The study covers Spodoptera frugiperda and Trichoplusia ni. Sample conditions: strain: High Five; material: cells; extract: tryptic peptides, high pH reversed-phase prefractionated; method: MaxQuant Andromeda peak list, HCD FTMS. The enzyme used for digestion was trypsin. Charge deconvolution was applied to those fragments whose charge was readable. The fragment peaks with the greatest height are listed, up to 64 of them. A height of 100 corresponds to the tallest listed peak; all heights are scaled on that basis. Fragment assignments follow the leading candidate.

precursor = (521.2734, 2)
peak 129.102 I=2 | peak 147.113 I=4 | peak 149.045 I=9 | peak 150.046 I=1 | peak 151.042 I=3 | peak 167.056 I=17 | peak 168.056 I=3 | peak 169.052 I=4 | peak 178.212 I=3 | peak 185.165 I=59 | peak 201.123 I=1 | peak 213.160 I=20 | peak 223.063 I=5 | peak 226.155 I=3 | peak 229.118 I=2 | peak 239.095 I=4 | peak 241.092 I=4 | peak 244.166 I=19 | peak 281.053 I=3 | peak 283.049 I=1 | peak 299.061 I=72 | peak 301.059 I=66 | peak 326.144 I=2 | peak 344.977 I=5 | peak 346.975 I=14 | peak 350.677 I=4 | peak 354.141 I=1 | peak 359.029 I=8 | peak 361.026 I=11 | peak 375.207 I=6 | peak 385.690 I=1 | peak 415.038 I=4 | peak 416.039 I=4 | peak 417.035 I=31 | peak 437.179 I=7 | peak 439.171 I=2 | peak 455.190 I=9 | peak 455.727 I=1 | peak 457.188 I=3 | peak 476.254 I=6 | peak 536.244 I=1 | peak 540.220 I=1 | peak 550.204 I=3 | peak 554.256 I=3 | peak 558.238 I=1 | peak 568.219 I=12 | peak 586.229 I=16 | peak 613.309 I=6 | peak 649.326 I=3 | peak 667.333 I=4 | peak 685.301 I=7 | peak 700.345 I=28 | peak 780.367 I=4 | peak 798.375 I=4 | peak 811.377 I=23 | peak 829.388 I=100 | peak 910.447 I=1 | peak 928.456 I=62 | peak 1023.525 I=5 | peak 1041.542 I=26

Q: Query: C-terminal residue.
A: K, that is, lysine.

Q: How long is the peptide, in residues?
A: Residue count: 9.

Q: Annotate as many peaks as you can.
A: 129.102 (y1-H2O), 147.113 (y1), 185.165 (a2), 201.123 (int. VE-CO), 213.160 (b2), 226.155 (y2-H2O), 229.118 (int. VE), 244.166 (y2), 326.144 (int. SHT), 350.677 (y6 2+), 354.141 (int. ESH), 375.207 (y3), 455.190 (int. ESHT), 455.727 (y8-H2O 2+), 457.188 (int. SHTM), 476.254 (y4), 613.309 (y5), 649.326 (b6-H2O), 700.345 (y6), 780.367 (b7-H2O), 798.375 (b7), 811.377 (y7-H2O), 829.388 (y7), 910.447 (y8-H2O), 928.456 (y8), 1041.542 (p)

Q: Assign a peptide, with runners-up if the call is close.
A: IVESHTMPK
Conf.: firm, 99%

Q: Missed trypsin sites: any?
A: No missed sites.

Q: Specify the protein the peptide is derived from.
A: RNA helicase (LOC118262446, A0A9R0EEX5, Spodoptera frugiperda), residues 436 to 444; number of other genes with the same peptide: 2.

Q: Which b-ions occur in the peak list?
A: b2 and b7.

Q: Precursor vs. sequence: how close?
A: The calculated m/z is 521.2735, so the error is -0.2 ppm.